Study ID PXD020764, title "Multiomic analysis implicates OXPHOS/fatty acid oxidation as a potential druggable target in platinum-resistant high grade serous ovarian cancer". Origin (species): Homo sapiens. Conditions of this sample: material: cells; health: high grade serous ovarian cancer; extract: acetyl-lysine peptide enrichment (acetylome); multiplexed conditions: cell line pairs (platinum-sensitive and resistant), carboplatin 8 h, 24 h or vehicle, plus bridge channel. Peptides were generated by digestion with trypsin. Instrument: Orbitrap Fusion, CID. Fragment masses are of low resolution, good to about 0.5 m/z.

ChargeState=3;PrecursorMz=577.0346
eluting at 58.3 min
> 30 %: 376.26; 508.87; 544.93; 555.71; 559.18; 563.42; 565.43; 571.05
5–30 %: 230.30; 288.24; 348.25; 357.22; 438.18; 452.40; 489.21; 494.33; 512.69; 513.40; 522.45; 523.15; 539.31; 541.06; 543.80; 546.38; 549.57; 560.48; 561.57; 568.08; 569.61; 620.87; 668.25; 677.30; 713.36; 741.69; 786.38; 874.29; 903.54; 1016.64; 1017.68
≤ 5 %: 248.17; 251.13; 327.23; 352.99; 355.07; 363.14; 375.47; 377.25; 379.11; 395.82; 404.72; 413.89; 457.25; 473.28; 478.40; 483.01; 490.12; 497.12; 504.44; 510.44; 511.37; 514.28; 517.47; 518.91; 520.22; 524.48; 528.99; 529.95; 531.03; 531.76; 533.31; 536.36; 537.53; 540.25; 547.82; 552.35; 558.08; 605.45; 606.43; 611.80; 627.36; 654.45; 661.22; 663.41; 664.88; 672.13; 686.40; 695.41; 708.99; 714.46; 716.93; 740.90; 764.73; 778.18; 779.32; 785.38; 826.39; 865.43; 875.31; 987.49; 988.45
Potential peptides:
* (+229.16)-RQYLLLHSLK(+229.16) (99%)
Elemental formula: C75[13C]8H139N19[15N]2O18
Calculated mass: 1728.0816 Da
Precursor error: +0.2 ppm
Bond coverage: 4 of 9
Observed mass: 1728.082 Da
Peaks accounted for: precursor-H2O+++ (571.05), b6++ (508.87), y1 (376.26), b5++ (452.40), y2 (489.21), b8++ (620.87), y4 (713.36), y4++ (357.22), b6 (1016.64), b3 or b9++ (677.30), b5 (903.54), b6 isotope (1017.68), y4 isotope (714.46), y2 isotope (490.12), y1 isotope (377.25), y5 (826.39)